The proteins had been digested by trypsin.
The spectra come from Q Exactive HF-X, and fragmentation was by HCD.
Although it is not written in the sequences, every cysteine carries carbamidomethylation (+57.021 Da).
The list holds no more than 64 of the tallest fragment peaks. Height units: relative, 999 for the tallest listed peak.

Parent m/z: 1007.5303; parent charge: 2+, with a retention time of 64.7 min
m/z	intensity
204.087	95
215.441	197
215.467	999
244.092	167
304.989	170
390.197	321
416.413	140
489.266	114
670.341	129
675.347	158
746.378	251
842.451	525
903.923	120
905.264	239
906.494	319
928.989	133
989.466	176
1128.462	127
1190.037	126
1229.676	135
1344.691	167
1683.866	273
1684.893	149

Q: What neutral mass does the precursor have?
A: By the relation M = (m/z − 1.00728) × 2, M is 2013.046 Da.

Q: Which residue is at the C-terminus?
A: K, that is, lysine.

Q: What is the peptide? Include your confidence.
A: SDKPLEDKEIIAWVNEK [firm, 99%]

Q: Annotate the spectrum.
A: 244.092 internal-NE; 390.197 y3; 489.266 y4; 670.341 b6; 675.347 y5; 746.378 y6; 842.451 y14^2; 906.494 y15^2; 1229.676 y10; 1344.691 y11; 1683.866 y14